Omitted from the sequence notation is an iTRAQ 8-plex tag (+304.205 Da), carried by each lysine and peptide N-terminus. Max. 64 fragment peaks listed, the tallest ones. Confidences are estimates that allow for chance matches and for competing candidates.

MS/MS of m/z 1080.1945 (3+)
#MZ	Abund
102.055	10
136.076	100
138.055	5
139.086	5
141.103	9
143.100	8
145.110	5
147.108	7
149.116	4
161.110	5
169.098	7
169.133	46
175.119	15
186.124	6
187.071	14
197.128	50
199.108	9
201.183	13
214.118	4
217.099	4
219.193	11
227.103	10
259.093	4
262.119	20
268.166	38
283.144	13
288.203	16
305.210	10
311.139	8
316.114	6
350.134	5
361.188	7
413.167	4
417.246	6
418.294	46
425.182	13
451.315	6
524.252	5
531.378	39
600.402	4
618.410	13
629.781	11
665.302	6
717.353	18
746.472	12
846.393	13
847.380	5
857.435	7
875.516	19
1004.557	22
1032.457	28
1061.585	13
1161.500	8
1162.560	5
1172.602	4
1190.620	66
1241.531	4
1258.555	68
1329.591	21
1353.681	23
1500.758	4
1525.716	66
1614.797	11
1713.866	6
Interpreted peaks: 175.119 is y(1) +R | 288.203 is y(2) +L | 417.246 is y(3) +E | 717.353 is y(6) +GNE | 846.393 is y(7) +E | 1032.457 is y(9) +GE | 1161.500 is y(10) +E | 1258.555 is y(11) +P | 629.781 is y(11)++ | 1329.591 is y(12) +A | 665.302 is y(12)++ | 1525.716 is y(14) +PV | 418.294 is b(1) +L | 531.378 is b(2) +L | 618.410 is b(3) +S | 746.472 is b(4) +Q | 875.516 is b(5) +E | 1004.557 is b(6) +E | 1061.585 is b(7) +G | 1190.620 is b(8) +E | 1353.681 is b(9) +Y | 1500.758 is b(10) +F | 1614.797 is b(11) +N | 1713.866 is b(12) +V | 1241.531 is y(11)-NH3 | 600.402 is b(3)-H2O | 1172.602 is b(8)-H2O | 141.103 is int(AP-CO) | 169.098 is int(AP) | 169.133 is int(VP-CO) | 186.124 is int(NV-CO) | 187.071 is int(EG) | 197.128 is int(VP) | 199.108 is int(PE-CO) | 214.118 is int(NV) | 227.103 is int(PE) | 259.093 is int(EE) | 262.119 is int(FN) | 268.166 is int(PVA) | 283.144 is int(YF-CO) | 311.139 is int(YF) | 316.114 is int(EEG) | 350.134 is int(GEY) | 361.188 is int(FNV) | 413.167 is int(PEGE) | 425.182 is int(YFN) | 524.252 is int(YFNV) | 102.055 is E immonium | 136.076 is Y immonium | 305.210 is whole tag
Interpretation: LLSQEEGEYFNVPVAPEGEEGNEELR
Certainty: 99%
PTMs: only the fixed ones
Chemical formula: C134[13C]7H216N35[15N]O51
Calculated monoisotopic mass: 3237.5620 Da
Backbone bonds with an ion: 21 of 25
Order not fixed by the main ion series: P13-V14, G18-E19, G21-E23

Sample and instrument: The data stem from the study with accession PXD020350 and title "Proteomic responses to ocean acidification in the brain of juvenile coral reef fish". The sample under study is from Acanthochromis polyacanthus. Conditions of this sample: material: whole brain; time: juvenile, 5 weeks old; extract: protein, tryptic peptides, SCX fractionated; mixed channels: control and elevated CO2 (short-term, long-term, inter-generational) for sensitive and tolerant parental phenotypes. The enzyme used for digestion was trypsin. Acquisition instrument: Q Exactive HF.